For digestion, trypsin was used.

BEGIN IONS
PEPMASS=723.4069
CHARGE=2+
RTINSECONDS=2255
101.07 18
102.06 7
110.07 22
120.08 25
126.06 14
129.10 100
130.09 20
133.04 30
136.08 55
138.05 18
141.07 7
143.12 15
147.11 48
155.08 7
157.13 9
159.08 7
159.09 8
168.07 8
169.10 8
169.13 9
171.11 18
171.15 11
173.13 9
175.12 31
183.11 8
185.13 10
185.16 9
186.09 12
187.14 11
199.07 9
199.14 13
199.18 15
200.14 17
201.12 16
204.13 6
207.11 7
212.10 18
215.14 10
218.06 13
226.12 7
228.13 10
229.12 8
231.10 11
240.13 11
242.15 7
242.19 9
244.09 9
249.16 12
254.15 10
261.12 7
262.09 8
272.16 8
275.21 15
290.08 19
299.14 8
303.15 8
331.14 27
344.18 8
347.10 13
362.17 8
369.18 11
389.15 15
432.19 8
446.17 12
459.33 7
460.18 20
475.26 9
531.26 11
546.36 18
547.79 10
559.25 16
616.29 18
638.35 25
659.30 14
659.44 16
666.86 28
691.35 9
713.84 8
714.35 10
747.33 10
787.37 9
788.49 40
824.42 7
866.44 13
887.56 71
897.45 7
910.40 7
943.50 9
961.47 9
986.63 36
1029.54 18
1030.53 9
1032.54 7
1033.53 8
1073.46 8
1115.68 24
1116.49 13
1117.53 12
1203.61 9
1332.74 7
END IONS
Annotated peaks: y1 +K at 147.11, y2 +K at 275.21, y4 +AL at 459.33, y5 +S at 546.36, y6 +I at 659.44, y7 +E at 788.49, y8 +V at 887.56, y9 +V at 986.63, y10 +E at 1115.68, y11(2+) +C(+57.02) at 638.35, y12 +G at 1332.74, y12(2+) at 666.86, b2 +LG at 171.11, b3 +C(+57.02) at 331.14, b4 +E at 460.18, b5 +V at 559.25, b7 +VE at 787.37, y1-18 at 129.10, y1-17 at 130.09, a2 at 143.12, a3 at 303.15, a4 at 432.19, a5 at 531.26, internal-GC(+57.02)E at 347.10, internal-C(+57.02)EV at 389.15, internal-GC(+57.02)EV at 446.17, imm. E at 102.06, imm. C(cam) at 133.04
Leading candidate: LGC(+57.02)EVVEISALKK (99%)
Formula: C63H112N16O20S | Precursor mass error: +2.3 ppm | Bond coverage: 11 of 12 | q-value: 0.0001 | Measured neutral mass: 1444.799 Da